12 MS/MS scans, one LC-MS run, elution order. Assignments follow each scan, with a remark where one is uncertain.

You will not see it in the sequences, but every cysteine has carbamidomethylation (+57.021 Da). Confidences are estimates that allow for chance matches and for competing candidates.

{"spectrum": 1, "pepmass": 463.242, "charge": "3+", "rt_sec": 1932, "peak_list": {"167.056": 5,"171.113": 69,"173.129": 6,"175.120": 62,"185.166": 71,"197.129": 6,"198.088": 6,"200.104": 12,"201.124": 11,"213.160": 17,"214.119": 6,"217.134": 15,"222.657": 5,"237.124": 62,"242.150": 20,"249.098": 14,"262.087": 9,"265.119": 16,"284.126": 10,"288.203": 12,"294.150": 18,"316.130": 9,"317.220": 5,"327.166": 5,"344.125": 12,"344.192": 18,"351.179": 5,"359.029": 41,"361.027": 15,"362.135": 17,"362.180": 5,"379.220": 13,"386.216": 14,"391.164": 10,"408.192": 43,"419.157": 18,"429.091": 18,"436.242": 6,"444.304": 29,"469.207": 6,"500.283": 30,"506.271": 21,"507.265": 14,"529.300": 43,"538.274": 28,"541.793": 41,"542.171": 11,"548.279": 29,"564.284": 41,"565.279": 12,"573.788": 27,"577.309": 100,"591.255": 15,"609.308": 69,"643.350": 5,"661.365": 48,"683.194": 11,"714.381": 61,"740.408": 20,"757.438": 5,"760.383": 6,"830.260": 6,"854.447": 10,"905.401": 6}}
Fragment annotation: 171.113 b2, 175.120 y1, 200.104 internal AAG, 222.657 y3++, 242.150 b3, 379.220 y6++, 436.242 y7++, 444.304 y3, 506.271 y9-CH4SO++, 538.274 y9++, 541.793 y10-CH4SO++, 565.279 y10-NH3++, 573.788 y10++, 577.309 y11-CH4SO++, 609.308 y11++, 643.350 y5-NH3, 740.408 y6-NH3, 757.438 y6, 854.447 y7-NH3
Peptide: AVAAGM(+15.99)NPTDVR(+14.02)R [80%]; or AVAAGM(+15.99)NPTD(+14.02)VRR [5%]
Same sequence; the site is what is uncertain.

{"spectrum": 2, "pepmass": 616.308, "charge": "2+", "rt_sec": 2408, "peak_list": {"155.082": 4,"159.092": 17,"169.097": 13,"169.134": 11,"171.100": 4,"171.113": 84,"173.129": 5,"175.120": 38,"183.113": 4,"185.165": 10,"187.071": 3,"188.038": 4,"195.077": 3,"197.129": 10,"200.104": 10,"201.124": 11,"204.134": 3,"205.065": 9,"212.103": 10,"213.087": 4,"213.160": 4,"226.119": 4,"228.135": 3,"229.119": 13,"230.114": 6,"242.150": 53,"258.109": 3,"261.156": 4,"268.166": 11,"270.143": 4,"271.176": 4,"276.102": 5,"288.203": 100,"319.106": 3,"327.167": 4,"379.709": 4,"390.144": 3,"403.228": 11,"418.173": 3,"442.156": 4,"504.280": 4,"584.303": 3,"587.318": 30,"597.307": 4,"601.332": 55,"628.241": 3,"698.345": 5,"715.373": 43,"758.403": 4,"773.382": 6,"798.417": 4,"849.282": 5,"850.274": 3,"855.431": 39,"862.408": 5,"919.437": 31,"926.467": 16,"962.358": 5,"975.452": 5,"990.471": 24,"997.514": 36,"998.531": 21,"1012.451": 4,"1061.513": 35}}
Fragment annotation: 171.113 b2, 200.104 internal AAG, 205.065 internal GM(+15.99), 212.103 internal NP, 242.150 b3, 271.176 y2-NH3, 276.102 internal AGM(+15.99), 288.203 y2, 319.106 internal GM(+15.99)N, 390.144 internal AGM(+15.99)N, 403.228 y3, 504.280 y4, 584.303 y5-NH3, 601.332 y5, 698.345 y6-NH3, 715.373 y6, 798.417 y7-CH4SO, 855.431 y8-CH4SO, 862.408 y7, 919.437 y8, 926.467 y9-CH4SO, 990.471 y9, 997.514 y10-CH4SO, 1061.513 y10
Peptide: AVAAGM(+15.99)NPTDVR(+14.02) [30%]; or AVAAGM(+15.99)NPTD(+14.02)VR [25%]
Same sequence; the site is what is uncertain.

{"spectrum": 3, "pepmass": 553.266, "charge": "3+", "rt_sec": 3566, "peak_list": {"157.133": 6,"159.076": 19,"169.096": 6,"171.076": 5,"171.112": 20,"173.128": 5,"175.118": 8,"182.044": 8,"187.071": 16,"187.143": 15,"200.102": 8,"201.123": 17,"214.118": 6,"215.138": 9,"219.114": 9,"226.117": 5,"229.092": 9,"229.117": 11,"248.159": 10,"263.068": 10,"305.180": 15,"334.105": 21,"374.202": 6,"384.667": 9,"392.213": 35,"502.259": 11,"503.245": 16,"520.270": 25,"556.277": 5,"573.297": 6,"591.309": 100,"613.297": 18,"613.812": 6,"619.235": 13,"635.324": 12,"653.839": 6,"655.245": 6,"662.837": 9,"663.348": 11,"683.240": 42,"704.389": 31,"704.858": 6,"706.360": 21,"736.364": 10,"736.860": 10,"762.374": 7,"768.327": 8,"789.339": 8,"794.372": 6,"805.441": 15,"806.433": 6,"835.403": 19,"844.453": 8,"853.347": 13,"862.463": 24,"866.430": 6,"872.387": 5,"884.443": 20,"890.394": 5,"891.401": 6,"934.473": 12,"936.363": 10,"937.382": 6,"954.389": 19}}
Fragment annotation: -
Peptide: no confident match

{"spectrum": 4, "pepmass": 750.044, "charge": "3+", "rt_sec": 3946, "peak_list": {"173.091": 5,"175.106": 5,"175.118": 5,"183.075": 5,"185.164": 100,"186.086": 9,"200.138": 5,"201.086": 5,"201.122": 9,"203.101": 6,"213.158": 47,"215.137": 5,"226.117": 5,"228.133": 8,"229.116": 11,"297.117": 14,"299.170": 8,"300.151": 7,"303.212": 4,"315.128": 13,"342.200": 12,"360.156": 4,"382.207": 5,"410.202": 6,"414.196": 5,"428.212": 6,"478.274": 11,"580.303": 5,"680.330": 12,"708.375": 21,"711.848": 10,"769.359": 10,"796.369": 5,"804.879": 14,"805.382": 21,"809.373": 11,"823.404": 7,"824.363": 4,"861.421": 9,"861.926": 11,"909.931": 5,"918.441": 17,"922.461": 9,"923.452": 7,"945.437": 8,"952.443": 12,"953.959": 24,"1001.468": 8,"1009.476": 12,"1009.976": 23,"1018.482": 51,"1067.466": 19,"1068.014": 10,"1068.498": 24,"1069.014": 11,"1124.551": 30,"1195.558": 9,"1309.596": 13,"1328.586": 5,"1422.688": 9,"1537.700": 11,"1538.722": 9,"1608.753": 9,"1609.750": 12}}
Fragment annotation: -
Peptide: unknown

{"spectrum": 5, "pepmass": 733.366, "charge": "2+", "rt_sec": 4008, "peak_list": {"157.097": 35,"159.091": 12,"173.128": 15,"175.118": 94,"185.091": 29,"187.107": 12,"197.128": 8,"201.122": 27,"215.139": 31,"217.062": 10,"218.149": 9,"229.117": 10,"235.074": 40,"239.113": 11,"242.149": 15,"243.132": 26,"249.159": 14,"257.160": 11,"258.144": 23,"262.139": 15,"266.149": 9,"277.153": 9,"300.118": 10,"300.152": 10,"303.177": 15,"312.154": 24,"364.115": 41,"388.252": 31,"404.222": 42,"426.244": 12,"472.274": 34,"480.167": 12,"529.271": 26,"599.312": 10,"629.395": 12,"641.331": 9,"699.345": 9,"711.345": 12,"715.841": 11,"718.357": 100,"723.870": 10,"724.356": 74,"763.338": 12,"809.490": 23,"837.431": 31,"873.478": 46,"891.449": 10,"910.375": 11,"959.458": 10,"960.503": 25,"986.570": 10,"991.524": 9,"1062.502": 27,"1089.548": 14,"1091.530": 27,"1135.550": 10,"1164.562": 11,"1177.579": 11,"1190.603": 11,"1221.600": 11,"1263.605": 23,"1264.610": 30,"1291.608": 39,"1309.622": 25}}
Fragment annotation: 157.097 a2, 175.118 y1, 185.091 b2, 303.177 y2, 404.222 y3, 480.167 b5, 724.356 precursor-H2O++, 873.478 y8, 986.570 y9, 1062.502 b11, 1177.579 y11-NH3, 1264.610 y12-NH3, 1291.608 b13
Peptide: SPSGEIILGGETQR, carrying a sodium ion in place of a proton (+21.982 Da) at an undetermined site [40%]

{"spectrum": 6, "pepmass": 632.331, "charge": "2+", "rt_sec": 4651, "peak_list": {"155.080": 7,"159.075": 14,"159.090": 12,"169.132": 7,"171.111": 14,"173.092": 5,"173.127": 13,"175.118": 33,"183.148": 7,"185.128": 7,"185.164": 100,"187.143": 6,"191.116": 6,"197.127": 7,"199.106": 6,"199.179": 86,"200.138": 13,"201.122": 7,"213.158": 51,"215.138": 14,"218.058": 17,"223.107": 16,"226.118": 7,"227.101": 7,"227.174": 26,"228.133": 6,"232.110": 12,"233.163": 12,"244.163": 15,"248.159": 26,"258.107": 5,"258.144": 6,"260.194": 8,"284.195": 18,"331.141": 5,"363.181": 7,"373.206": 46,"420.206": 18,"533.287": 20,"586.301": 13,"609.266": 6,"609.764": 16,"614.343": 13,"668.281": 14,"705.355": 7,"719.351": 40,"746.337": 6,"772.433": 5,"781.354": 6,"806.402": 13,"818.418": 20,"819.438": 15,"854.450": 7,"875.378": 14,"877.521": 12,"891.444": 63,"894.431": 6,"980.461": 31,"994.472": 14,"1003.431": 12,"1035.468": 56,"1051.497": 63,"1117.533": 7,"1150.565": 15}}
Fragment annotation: 199.179 a2, 227.174 b2, 248.159 y2, 284.195 b3, 331.141 internal LGC, 363.181 y3, 420.206 y4, 533.287 y5, 719.351 y7, 818.418 y8, 1035.468 y10
Peptide: LLGCVGELGDTK picked at isotope +2 [99%]
PTMs: only the fixed ones

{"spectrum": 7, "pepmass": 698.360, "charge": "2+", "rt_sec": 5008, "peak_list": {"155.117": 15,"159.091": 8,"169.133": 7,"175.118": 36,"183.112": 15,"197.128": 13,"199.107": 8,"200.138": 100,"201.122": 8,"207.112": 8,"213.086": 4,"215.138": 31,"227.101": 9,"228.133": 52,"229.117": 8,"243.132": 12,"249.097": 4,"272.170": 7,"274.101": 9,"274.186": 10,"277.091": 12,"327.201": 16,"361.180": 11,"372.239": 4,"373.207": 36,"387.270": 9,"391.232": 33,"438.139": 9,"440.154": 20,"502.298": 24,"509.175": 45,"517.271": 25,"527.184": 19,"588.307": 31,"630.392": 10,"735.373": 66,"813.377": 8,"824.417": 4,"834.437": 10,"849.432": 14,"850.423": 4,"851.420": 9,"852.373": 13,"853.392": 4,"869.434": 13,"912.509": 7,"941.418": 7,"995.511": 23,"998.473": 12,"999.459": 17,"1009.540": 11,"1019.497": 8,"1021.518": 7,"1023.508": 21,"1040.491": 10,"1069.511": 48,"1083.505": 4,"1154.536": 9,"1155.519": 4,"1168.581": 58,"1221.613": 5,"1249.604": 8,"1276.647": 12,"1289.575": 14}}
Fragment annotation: -
Peptide: no reliable match

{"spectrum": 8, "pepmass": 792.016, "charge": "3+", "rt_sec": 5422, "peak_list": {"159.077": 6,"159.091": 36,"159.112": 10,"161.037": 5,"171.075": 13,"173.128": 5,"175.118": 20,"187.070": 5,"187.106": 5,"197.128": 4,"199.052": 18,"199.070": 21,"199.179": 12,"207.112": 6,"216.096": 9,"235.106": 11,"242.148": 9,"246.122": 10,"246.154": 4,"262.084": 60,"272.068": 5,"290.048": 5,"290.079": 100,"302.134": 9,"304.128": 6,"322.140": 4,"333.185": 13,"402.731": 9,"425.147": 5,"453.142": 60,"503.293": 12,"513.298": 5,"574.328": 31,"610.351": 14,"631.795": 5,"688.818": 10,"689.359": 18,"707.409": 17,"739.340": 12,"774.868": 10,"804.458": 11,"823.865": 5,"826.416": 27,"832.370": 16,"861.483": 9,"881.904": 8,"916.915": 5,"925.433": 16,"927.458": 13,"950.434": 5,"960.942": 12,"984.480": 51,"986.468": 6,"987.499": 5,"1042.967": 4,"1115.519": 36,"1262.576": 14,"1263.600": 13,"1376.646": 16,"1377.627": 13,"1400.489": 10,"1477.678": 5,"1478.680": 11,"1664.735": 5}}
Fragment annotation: 159.077 internal AS, 159.112 internal SV-CO, 175.118 y1, 187.070 internal DA, 187.106 internal SV, 207.112 internal YA-CO, 216.096 internal TN, 235.106 internal YA, 242.148 internal AGL, 246.154 y2, 262.084 a2, 272.068 b2-H2O, 290.079 b2, 302.134 internal SVD, 304.128 internal YAS-H2O, 322.140 internal YAS, 425.147 a3, 453.142 b3, 631.795 y12++, 688.818 y13++, 739.340 y14++, 774.868 y15++, 823.865 y16-NH3++, 826.416 y8, 832.370 y16++, 881.904 y17++, 916.915 y18-NH3++, 925.433 y18++, 927.458 y9, 960.942 y19++, 984.480 y10, 1115.519 y11, 1262.576 y12, 1376.646 y13, 1477.678 y14, 1478.680 y14 iso1
Peptide: CEYASVDATNFMGTH(+15.99)DAGLAAR picked at isotope +1 [99%]
PTMs: oxidation on H15

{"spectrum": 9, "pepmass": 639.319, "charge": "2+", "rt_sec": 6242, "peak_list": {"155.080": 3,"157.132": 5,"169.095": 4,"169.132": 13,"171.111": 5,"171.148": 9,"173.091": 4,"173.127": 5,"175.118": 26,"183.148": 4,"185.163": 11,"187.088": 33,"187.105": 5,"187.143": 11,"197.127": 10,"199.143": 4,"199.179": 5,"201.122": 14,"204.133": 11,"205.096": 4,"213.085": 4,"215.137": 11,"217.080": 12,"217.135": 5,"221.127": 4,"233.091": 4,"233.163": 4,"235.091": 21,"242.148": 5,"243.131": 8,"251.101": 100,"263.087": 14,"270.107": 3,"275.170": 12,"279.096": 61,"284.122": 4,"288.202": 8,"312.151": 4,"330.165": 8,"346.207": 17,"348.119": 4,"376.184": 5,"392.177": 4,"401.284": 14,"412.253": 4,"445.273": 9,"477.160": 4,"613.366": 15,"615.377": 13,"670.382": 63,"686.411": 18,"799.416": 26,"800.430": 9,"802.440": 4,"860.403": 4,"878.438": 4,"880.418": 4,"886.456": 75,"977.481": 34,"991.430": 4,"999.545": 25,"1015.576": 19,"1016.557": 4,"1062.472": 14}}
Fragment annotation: 155.080 internal GP, 173.127 internal LS-CO, 175.118 y1, 201.122 internal LS, 213.085 internal PD, 217.080 internal SQ(+0.98), 251.101 a2, 270.107 internal GPD, 279.096 b2, 284.122 internal Q(+0.98)GP, 288.202 y2, 312.151 internal LSQ(+0.98)-H2O, 330.165 internal LSQ(+0.98), 392.177 b3, 401.284 y3, 613.366 y5, 670.382 y6, 799.416 y7, 886.456 y8, 999.545 y9
Peptide: DYLSQ(+0.98)GPDILR [99%]
PTMs: deamidation on Q5
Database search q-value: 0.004

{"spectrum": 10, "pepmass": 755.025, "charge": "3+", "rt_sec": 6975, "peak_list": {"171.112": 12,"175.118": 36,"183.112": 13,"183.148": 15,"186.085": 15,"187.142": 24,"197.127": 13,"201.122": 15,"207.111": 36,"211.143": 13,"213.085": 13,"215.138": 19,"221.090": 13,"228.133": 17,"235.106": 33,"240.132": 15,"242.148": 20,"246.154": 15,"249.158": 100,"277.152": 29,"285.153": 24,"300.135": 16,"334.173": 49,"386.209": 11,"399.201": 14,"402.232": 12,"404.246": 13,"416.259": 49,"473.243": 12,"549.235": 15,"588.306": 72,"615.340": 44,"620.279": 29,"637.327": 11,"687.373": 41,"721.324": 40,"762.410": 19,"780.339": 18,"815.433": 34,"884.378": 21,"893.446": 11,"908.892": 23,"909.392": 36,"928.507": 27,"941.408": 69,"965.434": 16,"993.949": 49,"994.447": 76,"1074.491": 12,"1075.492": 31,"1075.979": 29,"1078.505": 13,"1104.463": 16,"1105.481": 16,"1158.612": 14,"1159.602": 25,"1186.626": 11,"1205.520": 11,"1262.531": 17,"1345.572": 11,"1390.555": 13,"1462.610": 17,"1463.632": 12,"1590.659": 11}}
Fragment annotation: 175.118 y1, 187.142 a2, 197.127 b2-H2O, 215.138 b2, 300.135 internal PMA, 399.201 internal PMAV, 549.235 y4, 620.279 y5, 721.324 y6, 884.378 y7, 941.408 y8, 965.434 y18-H2O++, 1075.492 y20++, 1104.463 y9, 1159.602 b12, 1205.520 y10, 1262.531 y11, 1345.572 y12-H2O
Peptide: LTTSPMAVVTGTYGYTANMER [90%]
PTMs: none

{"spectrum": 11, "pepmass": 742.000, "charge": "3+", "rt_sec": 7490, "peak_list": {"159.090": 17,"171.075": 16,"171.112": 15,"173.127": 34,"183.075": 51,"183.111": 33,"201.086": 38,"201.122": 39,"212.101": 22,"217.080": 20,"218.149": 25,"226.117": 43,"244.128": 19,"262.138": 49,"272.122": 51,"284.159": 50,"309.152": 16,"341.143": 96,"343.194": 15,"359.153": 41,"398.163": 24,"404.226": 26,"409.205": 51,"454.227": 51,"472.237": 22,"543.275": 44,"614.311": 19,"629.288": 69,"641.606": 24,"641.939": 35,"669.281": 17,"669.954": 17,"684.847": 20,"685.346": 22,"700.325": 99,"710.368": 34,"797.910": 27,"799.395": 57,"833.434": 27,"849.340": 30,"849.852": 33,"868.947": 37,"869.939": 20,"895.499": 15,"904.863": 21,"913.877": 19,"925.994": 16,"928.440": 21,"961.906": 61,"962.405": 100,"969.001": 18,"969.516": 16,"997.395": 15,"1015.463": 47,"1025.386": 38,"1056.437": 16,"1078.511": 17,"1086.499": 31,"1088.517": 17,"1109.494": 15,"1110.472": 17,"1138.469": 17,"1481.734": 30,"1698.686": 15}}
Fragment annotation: 173.127 a2, 183.111 b2-H2O, 201.122 b2, 244.128 y2-H2O, 262.138 y2, 284.159 b3-H2O, 409.205 y3, 629.288 y5, 641.606 y18+++, 641.939 y18+++ iso1, 700.325 y6, 799.395 y7, 904.863 y17-NH3++, 928.440 y8, 961.906 y18++, 962.405 y18++ iso1, 997.395 a10, 1015.463 y9, 1025.386 b10, 1086.499 y10, 1110.472 a11, 1138.469 b11
Peptide: LSTPQGDCSGLASEVAGYFDK with a sodium ion in place of a proton (+21.982 Da); the site is not settled [90%]

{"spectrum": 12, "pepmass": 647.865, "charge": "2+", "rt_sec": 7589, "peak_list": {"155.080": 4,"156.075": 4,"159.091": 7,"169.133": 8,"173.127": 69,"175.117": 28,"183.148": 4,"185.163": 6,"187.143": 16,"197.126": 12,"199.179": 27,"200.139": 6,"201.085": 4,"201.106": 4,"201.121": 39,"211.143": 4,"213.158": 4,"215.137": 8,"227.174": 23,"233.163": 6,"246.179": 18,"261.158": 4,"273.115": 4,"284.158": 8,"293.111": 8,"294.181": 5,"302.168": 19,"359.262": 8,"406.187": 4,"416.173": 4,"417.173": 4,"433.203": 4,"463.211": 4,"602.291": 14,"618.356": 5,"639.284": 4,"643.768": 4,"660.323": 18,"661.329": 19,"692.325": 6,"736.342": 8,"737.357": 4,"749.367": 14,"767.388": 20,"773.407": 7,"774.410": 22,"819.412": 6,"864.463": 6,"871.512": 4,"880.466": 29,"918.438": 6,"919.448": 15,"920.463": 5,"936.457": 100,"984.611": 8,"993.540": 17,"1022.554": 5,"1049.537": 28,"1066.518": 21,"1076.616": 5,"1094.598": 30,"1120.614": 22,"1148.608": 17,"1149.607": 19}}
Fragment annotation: 173.127 a2, 185.163 internal LV-CO, 187.143 internal LT-CO, 197.126 internal LT-H2O, 199.179 internal LL-CO, 201.121 b2, 213.158 internal LV, 215.137 internal LT, 227.174 internal LL, 246.179 y2, 284.158 b3-H2O, 302.168 b3, 359.262 y3, 749.367 y7-H2O, 767.388 y7, 880.466 y8, 918.438 b9-H2O, 936.457 b9, 1049.537 b10, 1094.598 y10, 1120.614 a11, 1148.608 b11, 1149.607 b11 iso1
Peptide: SLTLLEAADLVK with a sodium ion in place of a proton (+21.982 Da); the site is not settled [90%]

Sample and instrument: The peptides result from digestion with trypsin. Fragment spectra were generated by HCD and measured on Q Exactive.